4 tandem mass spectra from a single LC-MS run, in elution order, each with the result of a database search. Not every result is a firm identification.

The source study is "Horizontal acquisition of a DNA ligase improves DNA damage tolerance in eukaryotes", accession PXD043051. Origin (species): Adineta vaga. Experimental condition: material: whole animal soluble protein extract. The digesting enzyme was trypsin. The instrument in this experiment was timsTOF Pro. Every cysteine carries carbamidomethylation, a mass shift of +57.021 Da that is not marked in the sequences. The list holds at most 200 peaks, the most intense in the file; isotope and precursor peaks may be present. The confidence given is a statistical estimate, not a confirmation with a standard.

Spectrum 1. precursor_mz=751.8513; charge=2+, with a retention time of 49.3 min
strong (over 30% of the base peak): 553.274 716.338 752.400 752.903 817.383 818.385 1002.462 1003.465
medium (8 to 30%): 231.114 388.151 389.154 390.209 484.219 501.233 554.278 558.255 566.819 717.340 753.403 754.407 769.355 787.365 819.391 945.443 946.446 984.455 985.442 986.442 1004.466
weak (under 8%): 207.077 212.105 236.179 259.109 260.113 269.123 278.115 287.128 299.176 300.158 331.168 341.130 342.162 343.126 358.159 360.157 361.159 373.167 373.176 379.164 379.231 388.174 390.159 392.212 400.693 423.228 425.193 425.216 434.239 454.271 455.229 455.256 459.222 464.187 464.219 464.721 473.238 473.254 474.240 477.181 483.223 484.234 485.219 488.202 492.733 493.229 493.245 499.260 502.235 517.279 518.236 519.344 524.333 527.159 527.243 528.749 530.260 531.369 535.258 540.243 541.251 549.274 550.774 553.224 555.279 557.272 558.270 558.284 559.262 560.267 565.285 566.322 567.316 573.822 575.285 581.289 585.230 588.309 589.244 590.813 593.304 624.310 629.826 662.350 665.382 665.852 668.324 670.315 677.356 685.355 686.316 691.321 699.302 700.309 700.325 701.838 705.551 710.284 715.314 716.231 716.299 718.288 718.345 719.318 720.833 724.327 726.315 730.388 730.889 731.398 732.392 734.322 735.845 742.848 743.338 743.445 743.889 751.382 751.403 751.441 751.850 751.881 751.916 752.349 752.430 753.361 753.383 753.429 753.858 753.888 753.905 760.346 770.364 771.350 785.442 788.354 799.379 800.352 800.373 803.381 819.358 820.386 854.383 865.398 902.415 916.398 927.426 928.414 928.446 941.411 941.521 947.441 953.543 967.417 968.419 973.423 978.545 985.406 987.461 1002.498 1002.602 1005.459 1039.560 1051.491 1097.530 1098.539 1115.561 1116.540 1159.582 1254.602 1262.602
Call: (-18.01)-EFELGQTYYNTR
Probability: 0.75
Other possibilities: another sequence or form (confidence 0.25)
Peak annotations:
mz,ion
231.114,a2
259.109,b2
260.113,b2 iso1
278.115,YN internal
300.158,ELG internal
360.157,a3
361.159,a3 iso1
379.164,YNT internal
388.151,b3
389.154,b3 iso1
390.159,b3 iso2
390.209,y3
464.219,y7-H2O^2+
464.721,y7-H2O^2+ iso1
473.238,a4
483.223,b4-H2O
492.733,y8-H2O^2+
501.233,b4
502.235,b4 iso1
530.260,a5
535.258,y4-H2O
540.243,b5-H2O
541.251,b5-H2O iso1
549.274,y9-H2O^2+
553.274,y4
554.278,y4 iso1
555.279,y4 iso2
558.255,b5
558.284,y9^2+
559.262,b5 iso1
560.267,b5 iso2
686.316,b6
699.302,y5-NH3
716.338,y5
717.340,y5 iso1
718.345,y5 iso2
742.848,precursor-H2O^2+
743.338,precursor-NH3^2+
751.850,precursor^2+
769.355,b7-H2O
770.364,b7-H2O iso1
787.365,b7
799.379,y6-H2O
800.352,y6-NH3
817.383,y6
818.385,y6 iso1
819.391,y6 iso2
927.426,y7-H2O
928.414,y7-NH3
945.443,y7
946.446,y7 iso1
947.441,y7 iso2
984.455,y8-H2O
985.442,y8-NH3
986.442,y8-NH3 iso1
1002.462,y8
1003.465,y8 iso1
1004.466,y8 iso2
1097.530,y9-H2O
1098.539,y9-H2O iso1
1115.561,y9

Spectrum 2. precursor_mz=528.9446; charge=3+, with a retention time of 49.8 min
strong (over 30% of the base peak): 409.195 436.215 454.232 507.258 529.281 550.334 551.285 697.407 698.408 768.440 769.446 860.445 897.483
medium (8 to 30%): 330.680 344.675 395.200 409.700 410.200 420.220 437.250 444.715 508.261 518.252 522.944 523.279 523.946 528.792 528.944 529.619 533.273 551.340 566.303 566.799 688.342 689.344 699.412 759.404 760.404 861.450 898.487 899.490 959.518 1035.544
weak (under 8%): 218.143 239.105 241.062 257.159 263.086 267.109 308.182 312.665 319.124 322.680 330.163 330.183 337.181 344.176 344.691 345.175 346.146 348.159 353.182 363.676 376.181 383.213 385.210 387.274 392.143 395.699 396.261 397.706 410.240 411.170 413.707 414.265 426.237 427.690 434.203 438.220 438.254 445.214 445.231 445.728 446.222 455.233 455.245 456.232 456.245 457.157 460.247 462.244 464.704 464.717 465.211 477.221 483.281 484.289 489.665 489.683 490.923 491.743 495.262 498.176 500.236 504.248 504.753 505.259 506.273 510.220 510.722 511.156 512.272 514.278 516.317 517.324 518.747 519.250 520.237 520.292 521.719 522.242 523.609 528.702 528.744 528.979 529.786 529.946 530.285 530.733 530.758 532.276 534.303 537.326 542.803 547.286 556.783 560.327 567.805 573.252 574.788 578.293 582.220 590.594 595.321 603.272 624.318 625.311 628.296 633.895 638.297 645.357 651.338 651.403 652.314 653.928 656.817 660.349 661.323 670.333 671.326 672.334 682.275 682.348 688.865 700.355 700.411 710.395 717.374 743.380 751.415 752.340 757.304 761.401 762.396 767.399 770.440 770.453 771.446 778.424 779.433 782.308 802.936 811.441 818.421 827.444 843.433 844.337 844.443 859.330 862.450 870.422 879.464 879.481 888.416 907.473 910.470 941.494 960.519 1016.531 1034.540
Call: QLET(-18.01)PHEAFLYVR
Probability: 0.50
Other possibilities: QLE(-18.01)TPHEAFLYVR (confidence 0.40)
Peak annotations under the best match:
mz,ion
257.159,y2-NH3
267.109,HE internal
344.675,b6^2+
345.175,b6^2+ iso1
353.182,b3-H2O
409.195,b7^2+
409.700,b7^2+ iso1
410.200,b7^2+ iso2
420.220,y3-NH3
426.237,a4
436.215,b4-H2O
437.250,y3
438.254,y3 iso1
444.715,b8^2+
445.214,b8^2+ iso1
454.232,b4
455.233,b4 iso1
456.232,b4 iso2
495.262,AFLY internal
518.252,b9^2+
522.944,precursor-H2O^3+
523.279,precursor-H2O^3+ iso1
523.609,precursor-H2O^3+ iso2
528.944,precursor^3+
533.273,b5-H2O
550.334,y4
551.285,b5
551.340,y4 iso1
566.303,y9^2+
574.788,b10^2+
660.349,a6
670.333,b6-H2O
688.342,b6
689.344,b6 iso1
697.407,y5
698.408,y5 iso1
699.412,y5 iso2
700.411,y5 iso3
751.415,y6-NH3
768.440,y6
769.446,y6 iso1
770.453,y6 iso2
870.422,b8-H2O
879.481,y7-H2O
888.416,b8
897.483,y7
898.487,y7 iso1
899.490,y7 iso2
1016.531,y8-H2O
1034.540,y8

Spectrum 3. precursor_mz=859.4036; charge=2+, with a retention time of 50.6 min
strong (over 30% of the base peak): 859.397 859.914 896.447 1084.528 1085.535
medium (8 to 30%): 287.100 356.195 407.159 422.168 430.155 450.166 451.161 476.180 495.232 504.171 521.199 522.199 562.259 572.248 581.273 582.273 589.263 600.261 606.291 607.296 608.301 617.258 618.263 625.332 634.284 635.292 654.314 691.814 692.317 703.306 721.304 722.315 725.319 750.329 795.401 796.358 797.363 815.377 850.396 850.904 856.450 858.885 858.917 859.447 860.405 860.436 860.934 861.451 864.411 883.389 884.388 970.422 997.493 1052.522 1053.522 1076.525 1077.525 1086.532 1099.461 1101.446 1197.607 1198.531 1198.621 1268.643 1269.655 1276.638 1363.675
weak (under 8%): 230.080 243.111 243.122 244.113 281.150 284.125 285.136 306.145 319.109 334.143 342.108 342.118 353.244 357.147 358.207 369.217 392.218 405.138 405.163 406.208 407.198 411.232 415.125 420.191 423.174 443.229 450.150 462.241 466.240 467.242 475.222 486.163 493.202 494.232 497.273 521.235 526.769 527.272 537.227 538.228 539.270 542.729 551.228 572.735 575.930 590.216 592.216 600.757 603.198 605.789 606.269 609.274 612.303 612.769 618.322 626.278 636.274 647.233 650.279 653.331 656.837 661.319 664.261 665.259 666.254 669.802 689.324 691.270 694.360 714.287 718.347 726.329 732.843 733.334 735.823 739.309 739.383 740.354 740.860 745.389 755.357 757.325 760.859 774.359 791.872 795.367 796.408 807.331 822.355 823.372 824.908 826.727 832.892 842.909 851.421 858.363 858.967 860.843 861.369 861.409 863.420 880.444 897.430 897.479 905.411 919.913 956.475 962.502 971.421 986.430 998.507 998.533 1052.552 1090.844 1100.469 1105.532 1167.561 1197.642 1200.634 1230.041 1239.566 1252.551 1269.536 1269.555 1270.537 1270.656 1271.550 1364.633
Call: NN(+0.98)GYAISTTTIDQYR
Probability: 0.90
Other possibilities: N(+0.98)NGYAISTTTIDQYR (confidence 0.05)
Backbone bonds with an ion: 11 of 14
Stretches of unproven order: N1-N2, Q13-R15
Peak annotations under the best match:
mz,ion
230.080,b2
287.100,b3
407.159,DQY internal
422.168,a4
423.174,a4 iso1
450.166,b4
466.240,y3
493.202,a5
504.171,b5-NH3
521.199,b5
522.199,b5 iso1
581.273,y4
582.273,y4 iso1
606.291,a6
607.296,a6 iso1
617.258,b6-NH3
634.284,b6
635.292,b6 iso1
694.360,y5
703.306,b7-H2O
721.304,b7
795.401,y6
796.408,y6 iso1
822.355,b8
850.396,precursor-H2O^2+
850.904,precursor-H2O^2+ iso1
896.447,y7
905.411,b9-H2O
997.493,y8
1084.528,y9
1085.535,y9 iso1
1086.532,y9 iso2
1197.607,y10
1252.551,b12
1268.643,y11
1269.655,y11 iso1
1270.656,y11 iso2

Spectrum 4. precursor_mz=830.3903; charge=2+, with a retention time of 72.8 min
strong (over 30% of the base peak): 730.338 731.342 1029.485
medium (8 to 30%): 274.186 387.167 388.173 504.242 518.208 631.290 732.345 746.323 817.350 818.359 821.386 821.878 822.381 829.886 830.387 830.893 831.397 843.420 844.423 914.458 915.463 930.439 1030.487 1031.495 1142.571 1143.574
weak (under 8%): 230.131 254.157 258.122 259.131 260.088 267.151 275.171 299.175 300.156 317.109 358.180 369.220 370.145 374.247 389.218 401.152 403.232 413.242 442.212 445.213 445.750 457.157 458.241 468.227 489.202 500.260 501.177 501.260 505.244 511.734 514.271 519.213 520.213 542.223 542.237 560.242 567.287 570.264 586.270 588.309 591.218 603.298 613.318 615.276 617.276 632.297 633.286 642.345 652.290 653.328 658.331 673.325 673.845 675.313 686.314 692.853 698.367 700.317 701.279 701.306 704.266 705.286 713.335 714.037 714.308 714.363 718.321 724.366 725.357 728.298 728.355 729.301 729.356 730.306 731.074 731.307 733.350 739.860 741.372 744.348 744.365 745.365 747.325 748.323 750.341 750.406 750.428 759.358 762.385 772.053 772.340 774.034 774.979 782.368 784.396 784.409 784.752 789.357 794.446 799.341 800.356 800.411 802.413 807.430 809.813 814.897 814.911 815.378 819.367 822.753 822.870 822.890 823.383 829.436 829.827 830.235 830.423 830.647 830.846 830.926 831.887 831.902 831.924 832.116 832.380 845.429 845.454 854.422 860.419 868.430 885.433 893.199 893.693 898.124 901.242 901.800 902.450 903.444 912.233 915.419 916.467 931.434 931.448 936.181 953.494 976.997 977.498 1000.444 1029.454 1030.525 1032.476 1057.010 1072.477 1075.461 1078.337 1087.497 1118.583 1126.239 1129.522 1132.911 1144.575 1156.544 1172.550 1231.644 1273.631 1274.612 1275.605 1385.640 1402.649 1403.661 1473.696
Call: WAEMLDALPEN(+0.98)DVR
Probability: 0.99
Backbone bonds with an ion: 12 of 13
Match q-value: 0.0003
Stretches of unproven order: V13-R14
Peak annotations:
mz,ion
230.131,a2
258.122,b2
274.186,y2
300.156,LDA internal
387.167,b3
389.218,y3
413.242,LDAL internal
445.213,AEML internal
457.157,PEN(+0.98)D internal
489.202,EMLD internal
504.242,y4
505.244,y4 iso1
518.208,b4
519.213,b4 iso1
603.298,a5
615.276,y5-H2O
631.290,b5
632.297,b5 iso1
633.286,y5
718.321,a6
730.338,y6
731.342,y6 iso1
732.345,y6 iso2
733.350,y6 iso3
746.323,b6
747.325,b6 iso1
748.323,b6 iso2
789.357,a7
799.341,b7-H2O
817.350,b7
818.359,b7 iso1
819.367,b7 iso2
821.386,precursor-H2O^2+
830.387,precursor^2+
843.420,y7
844.423,y7 iso1
845.429,y7 iso2
902.450,a8
914.458,y8
915.463,y8 iso1
916.467,y8 iso2
930.439,b8
931.448,b8 iso1
1029.485,y9
1030.487,y9 iso1
1031.495,y9 iso2
1142.571,y10
1143.574,y10 iso1
1144.575,y10 iso2
1156.544,b10
1385.640,y12-NH3
1402.649,y12
1473.696,y13